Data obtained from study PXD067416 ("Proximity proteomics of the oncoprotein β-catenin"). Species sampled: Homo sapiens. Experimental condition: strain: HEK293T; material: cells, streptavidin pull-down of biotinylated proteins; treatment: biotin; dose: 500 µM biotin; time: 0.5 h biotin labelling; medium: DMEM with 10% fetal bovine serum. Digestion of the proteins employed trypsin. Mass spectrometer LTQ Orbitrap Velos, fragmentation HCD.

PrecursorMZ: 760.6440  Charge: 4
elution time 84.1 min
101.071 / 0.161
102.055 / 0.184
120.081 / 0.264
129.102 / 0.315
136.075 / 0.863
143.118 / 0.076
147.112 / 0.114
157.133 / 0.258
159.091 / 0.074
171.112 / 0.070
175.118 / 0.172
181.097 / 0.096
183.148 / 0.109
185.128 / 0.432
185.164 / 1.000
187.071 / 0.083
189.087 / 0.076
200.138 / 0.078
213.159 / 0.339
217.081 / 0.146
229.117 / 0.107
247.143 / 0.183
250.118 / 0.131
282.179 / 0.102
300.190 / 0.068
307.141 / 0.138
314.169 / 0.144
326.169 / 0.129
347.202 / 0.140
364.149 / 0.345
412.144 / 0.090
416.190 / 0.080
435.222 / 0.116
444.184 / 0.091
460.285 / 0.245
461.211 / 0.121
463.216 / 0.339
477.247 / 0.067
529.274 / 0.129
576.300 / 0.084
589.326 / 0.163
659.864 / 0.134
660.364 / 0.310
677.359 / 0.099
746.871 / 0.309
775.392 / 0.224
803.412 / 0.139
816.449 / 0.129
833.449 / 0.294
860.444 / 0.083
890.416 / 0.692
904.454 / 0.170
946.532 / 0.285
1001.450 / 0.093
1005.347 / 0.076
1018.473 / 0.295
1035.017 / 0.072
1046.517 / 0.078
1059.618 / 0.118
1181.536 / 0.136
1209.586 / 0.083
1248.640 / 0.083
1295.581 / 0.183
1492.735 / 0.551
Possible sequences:
1. LAEPSQMLKHAVVNLINYQDDAELATR [99%]
Elemental formula: C132H215N37O43S
Explained intensity: 39%
Backbone bonds with an ion: 13 of 26
From protein: Catenin beta-1 (CTNNB1, P35222)
Protein positions: 125-151
Taxon: Homo sapiens
Order taken from the database: L1-A2, P4-L15, A25-T26
Ions assigned:
Q immonium 101.071
E immonium 102.055
Y immonium 136.075
a2 157.133
y1 175.118
b2 185.128
b3 314.169
y3 347.202
int PSQM 444.184
y4 460.285
y5 589.326
y6 660.364
y7 775.392
b15++ 816.449
y8 890.416
y9-NH3 1001.450
y9 1018.473
y10 1181.536
y11 1295.581